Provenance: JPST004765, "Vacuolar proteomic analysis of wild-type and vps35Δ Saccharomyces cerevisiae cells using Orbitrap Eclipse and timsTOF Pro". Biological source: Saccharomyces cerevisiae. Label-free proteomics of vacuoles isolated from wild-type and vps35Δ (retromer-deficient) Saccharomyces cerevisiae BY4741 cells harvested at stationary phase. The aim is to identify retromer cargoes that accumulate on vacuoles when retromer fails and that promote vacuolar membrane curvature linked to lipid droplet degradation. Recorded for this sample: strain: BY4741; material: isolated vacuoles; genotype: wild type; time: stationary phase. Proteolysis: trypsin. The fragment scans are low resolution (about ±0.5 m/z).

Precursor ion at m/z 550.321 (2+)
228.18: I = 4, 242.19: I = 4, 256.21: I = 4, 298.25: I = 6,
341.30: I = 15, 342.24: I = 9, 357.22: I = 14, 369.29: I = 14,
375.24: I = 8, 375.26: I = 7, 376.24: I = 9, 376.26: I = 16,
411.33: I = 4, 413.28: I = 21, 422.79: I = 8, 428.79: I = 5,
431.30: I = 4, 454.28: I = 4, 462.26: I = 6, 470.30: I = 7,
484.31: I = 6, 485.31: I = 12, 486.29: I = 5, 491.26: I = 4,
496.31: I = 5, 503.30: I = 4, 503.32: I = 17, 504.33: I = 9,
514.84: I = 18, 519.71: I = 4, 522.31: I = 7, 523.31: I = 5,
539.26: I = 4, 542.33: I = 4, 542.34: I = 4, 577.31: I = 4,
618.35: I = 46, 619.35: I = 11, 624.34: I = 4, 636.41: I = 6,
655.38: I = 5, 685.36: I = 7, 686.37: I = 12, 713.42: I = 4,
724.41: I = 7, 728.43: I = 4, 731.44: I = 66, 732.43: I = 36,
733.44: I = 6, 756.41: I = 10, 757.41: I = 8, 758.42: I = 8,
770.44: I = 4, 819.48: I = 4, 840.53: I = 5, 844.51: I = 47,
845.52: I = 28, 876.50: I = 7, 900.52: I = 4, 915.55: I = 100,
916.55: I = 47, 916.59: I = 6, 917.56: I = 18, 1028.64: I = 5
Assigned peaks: 375.24 is y3 +LDK, 503.32 is y4 +Q, 618.35 is y5 +D, 731.44 is y6 +L, 844.51 is y7 +L, 422.79 is y7++, 915.55 is y8 +A, 1028.64 is y9 +I, 514.84 is y9++, 256.21 is b3 +AIA, 369.29 is b4 +L, 485.31 is y4-H2O, 713.42 is y6-H2O, 228.18 is a3, 341.30 is a4, 357.22 is y3-H2O or y6-H2O++, 619.35 is y5 isotope, 732.43 is y6 isotope, 845.52 is y7 isotope, 916.55 is y8 isotope
Candidate: AIALLDQLDK, 98%
PTMs: none
Elemental formula: C49H86N12O16
Monoisotopic mass: 1098.6285 Da
Order not shown by the fragments: L8-K10